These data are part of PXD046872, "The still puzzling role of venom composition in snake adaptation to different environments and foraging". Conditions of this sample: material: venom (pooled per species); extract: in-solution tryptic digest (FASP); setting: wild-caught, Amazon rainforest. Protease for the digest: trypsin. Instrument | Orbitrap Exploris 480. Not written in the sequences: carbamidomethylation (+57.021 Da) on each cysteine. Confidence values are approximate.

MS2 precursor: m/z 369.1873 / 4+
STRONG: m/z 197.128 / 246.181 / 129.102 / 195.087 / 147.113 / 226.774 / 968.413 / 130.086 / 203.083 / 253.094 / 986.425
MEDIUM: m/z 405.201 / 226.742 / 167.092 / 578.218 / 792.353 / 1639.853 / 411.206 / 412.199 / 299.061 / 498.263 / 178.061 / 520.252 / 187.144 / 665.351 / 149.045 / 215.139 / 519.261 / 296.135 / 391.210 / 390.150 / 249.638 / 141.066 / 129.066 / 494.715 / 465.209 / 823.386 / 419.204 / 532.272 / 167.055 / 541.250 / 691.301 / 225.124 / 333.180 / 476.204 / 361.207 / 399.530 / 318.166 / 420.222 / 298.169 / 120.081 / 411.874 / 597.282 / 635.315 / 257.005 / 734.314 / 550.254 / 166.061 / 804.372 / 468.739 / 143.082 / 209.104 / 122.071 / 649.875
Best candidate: ELGHTLGMHHDVK - 99%
Mass error: +0.4 ppm
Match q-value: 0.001
Protein match: Snake venom metalloproteinase (A0A1L8D646)
Residues: 337-349
Neutral mass: 1472.720 Da
Explained peaks: 147.11 y1+; 246.18 y2+; 361.21 y3+; 498.26 y4+; 249.64 y4++; 635.32 y5+; 318.17 y5++; 823.39 y7+; 412.20 y7++; 468.74 y8++; 519.26 y9++; 411.21 y11+++; 129.10 y1-H2O+; 130.09 y1-NH3+; 225.12 b2-H2O+; 419.20 b4-H2O+; 520.25 b5-H2O+; 215.14 a2+; 296.14 internal GHT; 390.15 internal HHD